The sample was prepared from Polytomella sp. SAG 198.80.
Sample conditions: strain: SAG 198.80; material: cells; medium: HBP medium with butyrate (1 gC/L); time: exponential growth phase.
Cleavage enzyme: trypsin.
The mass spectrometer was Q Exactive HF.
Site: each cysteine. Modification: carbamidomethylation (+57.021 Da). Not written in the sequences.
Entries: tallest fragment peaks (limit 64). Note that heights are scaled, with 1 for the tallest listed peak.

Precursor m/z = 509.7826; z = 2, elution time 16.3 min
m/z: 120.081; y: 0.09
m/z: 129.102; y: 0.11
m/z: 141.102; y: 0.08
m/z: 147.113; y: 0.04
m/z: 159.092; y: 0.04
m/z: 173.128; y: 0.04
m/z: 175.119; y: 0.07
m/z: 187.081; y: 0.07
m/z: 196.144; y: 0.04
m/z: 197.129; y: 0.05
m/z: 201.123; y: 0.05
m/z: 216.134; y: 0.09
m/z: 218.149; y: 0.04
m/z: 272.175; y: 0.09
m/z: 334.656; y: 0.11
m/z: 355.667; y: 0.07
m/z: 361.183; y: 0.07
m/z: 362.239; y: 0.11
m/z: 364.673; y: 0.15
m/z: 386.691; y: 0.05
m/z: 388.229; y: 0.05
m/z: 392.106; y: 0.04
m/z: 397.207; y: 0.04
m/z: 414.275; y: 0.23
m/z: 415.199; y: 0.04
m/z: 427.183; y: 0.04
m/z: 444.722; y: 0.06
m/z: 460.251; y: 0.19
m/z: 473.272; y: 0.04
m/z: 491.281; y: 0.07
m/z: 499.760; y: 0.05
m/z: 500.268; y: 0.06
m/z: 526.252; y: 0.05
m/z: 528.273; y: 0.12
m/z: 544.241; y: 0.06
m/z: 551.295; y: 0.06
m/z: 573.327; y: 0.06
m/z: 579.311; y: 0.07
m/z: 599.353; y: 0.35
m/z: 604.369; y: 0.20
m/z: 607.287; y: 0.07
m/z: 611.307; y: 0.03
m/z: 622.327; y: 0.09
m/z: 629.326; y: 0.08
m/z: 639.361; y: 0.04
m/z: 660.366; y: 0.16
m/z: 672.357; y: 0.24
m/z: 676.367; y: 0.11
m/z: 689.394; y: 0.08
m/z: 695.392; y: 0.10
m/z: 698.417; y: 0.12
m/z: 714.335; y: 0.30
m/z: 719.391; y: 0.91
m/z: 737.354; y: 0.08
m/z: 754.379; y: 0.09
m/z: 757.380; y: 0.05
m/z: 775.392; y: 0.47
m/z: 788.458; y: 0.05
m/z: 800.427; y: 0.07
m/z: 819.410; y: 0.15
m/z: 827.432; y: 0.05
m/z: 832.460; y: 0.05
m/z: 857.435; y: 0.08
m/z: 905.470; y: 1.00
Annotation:
147.113,y1
362.239,y3
491.281,y4
604.369,y5
719.391,y6
905.470,y7
415.199,b3
528.273,b4
129.102,y1-H2O
473.272,y4-H2O
444.722,y7-NH3++
272.175,a2
544.241,int. WDLE
159.092,imm. W
Leading candidate: IWDLESKK
Estimated probability: 0.99
PTMs: none | Precursor mass error: +1.1 ppm | Bond coverage: 6 of 7 | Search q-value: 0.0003